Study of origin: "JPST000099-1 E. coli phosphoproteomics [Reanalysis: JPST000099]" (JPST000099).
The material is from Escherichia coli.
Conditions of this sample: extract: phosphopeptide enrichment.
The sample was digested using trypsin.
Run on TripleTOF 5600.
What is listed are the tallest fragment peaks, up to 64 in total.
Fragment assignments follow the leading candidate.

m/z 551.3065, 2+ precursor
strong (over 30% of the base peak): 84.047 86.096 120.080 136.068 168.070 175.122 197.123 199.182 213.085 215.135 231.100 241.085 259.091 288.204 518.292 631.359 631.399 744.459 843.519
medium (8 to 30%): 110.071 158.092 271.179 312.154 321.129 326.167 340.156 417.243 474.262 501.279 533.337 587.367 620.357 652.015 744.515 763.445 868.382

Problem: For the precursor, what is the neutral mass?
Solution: Neutral mass: 1100.598 Da; formula: (m/z − 1.00728) × 2.

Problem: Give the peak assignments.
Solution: {"y4": 518.292, "a2": 231.100, "y2": 288.204, "immonium L/I": 86.096, "y7": 843.519, "b2-H2O": 241.085, "y6": 744.459, "y1": 175.122, "b2": 259.091, "y1-NH3": 158.092, "y2-NH3": 271.179, "y3": 417.243}

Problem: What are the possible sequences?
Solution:
#1 EEVLLTEIR 0.99

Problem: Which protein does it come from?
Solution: Large-conductance mechanosensitive channel (mscL, P0A743), residues 118 to 126.

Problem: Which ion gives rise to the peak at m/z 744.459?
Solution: m/z: 744.459 | Ion: y6 | Description: the last 6 residues (LLTEIR), charge 1+